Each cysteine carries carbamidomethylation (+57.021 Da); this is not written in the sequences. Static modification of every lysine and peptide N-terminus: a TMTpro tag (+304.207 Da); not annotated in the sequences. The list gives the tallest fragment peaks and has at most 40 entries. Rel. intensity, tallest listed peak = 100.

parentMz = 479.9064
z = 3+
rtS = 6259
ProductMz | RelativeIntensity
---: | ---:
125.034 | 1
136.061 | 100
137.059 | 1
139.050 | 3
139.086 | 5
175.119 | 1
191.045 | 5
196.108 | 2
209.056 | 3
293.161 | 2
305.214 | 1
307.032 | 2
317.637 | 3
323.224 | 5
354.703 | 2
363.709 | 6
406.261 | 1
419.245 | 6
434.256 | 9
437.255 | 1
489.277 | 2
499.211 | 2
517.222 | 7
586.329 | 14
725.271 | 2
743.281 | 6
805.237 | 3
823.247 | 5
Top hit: EPGS(+79.97)PPSVQR, strong, 90%
Formula: C52[13C]7H98N15[15N]2O22P; Calculated mass: 1436.6985 Da; Error: -0.8 ppm; Source protein: Coiled-coil domain-containing protein 86 (CCDC86, Q9H6F5); Position in protein: 44-53; Organism: Homo sapiens; Precursor neutral mass: 1436.697 Da
Ion assignments:
175.12 → y1
489.28 → y4
586.33 → y5
434.26 → b1
406.26 → a1
305.21 → cleaved tag

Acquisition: The sample analysed here came from Homo sapiens. Experimental condition: method: TMTpro 18-plex, Orbitrap HCD MS2. Proteins were digested with trypsin. Fragmented by HCD.